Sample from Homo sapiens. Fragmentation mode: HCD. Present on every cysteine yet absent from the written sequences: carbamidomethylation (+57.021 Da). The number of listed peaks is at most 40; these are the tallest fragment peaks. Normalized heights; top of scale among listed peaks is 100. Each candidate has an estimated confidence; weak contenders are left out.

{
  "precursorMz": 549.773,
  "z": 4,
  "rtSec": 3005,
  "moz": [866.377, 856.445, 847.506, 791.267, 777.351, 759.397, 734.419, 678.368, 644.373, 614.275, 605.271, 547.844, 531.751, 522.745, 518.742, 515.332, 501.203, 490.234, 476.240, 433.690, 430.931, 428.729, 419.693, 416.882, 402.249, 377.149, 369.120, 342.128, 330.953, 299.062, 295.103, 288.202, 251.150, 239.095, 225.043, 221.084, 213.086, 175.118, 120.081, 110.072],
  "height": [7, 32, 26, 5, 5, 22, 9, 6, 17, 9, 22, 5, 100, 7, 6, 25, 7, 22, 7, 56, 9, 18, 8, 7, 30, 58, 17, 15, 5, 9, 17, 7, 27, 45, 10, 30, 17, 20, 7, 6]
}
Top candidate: RNDDHDLLTM(+15.99)LPDEILNR
Est. probability: 0.99
Molecular formula: C91H150N28O33S | Share of listed intensity explained: 64% | Bond coverage: 11 of 17 | From protein: Factor associated with metabolism and energy (CCDC198, Q9NVL8) | Taxon: Homo sapiens | Measured neutral mass: 2195.063 Da | Residues the ladder does not order: R1-D4, H5-D6, T9-M10, L16-N17
Peak annotations: 531.751 (b9-H2O(2+)), 377.149 (b6(2+)), 433.690 (b7(2+)), 856.445 (y7), 402.249 (y3), 515.332 (y4), 490.234 (b8(2+)), 605.271 (b10-H2O(2+)), 759.397 (y6), 175.118 (y1), 428.729 (y7(2+)), 213.086 (int. PD), 644.373 (y5), 342.128 (int. PDE), 614.275 (b10(2+)), 866.377 (b7), 501.203 (b4), 110.072 (immonium H)